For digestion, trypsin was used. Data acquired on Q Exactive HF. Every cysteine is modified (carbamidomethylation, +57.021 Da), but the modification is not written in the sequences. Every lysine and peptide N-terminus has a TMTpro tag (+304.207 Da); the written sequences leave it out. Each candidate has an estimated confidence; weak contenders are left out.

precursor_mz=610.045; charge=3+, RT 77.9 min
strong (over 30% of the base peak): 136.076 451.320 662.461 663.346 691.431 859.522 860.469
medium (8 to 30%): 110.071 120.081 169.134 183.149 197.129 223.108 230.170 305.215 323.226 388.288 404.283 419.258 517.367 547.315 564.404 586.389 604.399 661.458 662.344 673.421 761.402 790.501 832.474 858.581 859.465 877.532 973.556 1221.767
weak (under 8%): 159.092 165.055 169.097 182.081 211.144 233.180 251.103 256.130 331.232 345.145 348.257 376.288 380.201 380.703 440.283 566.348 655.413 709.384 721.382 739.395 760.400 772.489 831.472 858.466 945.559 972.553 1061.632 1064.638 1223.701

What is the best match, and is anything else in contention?
NQDPVIPVPLK (0.99)

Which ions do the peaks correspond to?
451.32	y1
564.40	y2
661.46	y3
331.23	y3(2+)
419.26	b1
547.32	b2
662.34	b3
858.47	b5
305.22	intact tag

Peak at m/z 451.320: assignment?
The signal at m/z 451.320 corresponds to y1, namely the last residue (K), charge 1+.